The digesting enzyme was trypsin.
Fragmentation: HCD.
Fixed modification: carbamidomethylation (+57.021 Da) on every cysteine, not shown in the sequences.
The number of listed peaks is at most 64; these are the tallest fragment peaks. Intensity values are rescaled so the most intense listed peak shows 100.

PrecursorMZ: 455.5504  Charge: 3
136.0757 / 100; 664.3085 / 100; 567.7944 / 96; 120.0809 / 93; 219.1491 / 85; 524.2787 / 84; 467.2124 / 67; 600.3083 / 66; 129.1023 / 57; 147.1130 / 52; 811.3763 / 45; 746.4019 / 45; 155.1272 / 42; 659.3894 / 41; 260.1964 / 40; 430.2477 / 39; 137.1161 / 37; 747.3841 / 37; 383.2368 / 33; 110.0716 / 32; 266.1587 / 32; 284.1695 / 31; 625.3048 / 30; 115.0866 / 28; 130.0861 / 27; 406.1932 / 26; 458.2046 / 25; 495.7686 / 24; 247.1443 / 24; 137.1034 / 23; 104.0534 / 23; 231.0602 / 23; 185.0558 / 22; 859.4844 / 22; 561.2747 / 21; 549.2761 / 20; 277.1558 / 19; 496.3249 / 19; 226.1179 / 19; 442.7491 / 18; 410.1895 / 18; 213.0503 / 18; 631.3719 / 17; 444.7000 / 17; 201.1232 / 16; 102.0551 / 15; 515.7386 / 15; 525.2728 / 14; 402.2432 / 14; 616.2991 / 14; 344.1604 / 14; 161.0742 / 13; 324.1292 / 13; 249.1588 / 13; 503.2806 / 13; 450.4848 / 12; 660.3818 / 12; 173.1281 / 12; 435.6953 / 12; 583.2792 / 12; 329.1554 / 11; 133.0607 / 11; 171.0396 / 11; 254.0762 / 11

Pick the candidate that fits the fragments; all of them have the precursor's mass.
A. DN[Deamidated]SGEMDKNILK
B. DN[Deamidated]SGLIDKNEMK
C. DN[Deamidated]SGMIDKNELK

C - DN[Deamidated]SGMIDKNELK.

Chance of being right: 99%
Peaks accounted for: imm(E) 102.0551; imm(M) 104.0534; y1-H2O 129.1023; y1-NH3 130.0861; y1 147.1130; b2-H2O 213.0503; b2 231.0602; y2 260.1964; y7^2 430.2477; y8^2 495.7686; y4 503.2806; y9^2 524.2787; y10^2 567.7944; y11-H2O^2 616.2991; y11^2 625.3048; y5 631.3719; y6 746.4019; y7 859.4844